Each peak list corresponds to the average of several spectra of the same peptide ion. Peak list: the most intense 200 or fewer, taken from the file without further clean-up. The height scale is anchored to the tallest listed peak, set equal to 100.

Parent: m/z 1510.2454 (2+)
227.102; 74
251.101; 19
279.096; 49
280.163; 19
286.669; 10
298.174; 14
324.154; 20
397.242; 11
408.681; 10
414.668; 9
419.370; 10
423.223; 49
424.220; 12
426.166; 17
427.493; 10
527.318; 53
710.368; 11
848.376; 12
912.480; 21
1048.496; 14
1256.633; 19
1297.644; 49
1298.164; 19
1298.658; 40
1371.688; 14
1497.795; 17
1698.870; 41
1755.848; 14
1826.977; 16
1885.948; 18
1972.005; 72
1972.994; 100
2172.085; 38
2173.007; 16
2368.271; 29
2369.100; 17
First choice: DYFPEPVTVSWNSGALTSGVHTFPAVLQ, probability 0.90
Theoretical neutral mass: 3018.4763 Da; Backbone bonds with an ion: 10 of 27; Residues the ladder does not order: D1-Y2, P4-E5, P6-V7, T8-V9, S10-W11, N12-S13, G14-L16, T17-V20, H21-F23, P24-Q28
Labelled peaks:
527.318	y5
912.480	y8
1256.633	y12
1497.795	y15
1698.870	y17
1972.005	y19
2172.085	y21
2368.271	y23
1297.644	y25²⁺
279.096	b2
426.166	b3
848.376	b7
1048.496	b9
1371.688	b26-H2O²⁺
251.101	a2
227.102	internal PE
280.163	internal PVT-H2O
298.174	internal PVT
324.154	internal PEP
397.242	internal PVTV
423.223	internal PEPV
424.220	internal PEPV isotope
1298.164	y25²⁺ isotope
1298.658	y25²⁺ 2nd isotope
1972.994	y19 isotope

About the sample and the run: The data were collected using HCD fragmentation.